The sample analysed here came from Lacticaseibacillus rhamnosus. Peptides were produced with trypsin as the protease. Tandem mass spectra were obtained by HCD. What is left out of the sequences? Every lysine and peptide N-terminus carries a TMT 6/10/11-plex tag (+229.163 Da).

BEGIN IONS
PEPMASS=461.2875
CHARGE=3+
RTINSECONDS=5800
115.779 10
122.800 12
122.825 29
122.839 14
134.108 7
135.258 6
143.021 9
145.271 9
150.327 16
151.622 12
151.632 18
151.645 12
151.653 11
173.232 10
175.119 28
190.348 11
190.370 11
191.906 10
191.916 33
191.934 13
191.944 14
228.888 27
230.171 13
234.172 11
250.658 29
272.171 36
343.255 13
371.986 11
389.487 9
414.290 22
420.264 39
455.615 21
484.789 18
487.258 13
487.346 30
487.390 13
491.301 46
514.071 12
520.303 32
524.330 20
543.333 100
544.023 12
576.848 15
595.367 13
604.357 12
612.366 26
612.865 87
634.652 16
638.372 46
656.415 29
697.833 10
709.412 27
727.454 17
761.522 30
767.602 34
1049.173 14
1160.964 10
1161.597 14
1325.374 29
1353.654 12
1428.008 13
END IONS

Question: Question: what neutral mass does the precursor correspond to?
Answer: 1380.841 Da, obtained as 3 × (m/z − 1.00728).

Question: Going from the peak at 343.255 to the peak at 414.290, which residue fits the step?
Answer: Observed difference: 71.035. Matching residue: alanine (A). Residue mass: 71.037.

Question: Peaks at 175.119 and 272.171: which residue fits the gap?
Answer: The distance between the peaks is 97.052, which fits the residue mass of proline (P), 97.053.

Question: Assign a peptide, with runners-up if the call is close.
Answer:
  LAELANLRPR - very strong, 99%

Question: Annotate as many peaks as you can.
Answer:
175.119	y1
230.171	whole tag
272.171	y2
343.255	b1
414.290	b2
420.264	y7 2+
455.615	p-NH3 3+
484.789	y8 2+
520.303	y9 2+
524.330	y4-NH3
543.333	b3
595.367	b9-H2O 2+
638.372	y5-NH3
656.415	b4
709.412	y6-NH3
727.454	b5

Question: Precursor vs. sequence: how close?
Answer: Error in ppm: +0.2 (calculated m/z 461.2874).

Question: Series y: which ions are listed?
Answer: y1, y2, y7, y8 and y9.

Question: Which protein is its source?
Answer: Probable septum site-determining protein MinC (minC, A0A0E3D0Z0), residues 201 to 210.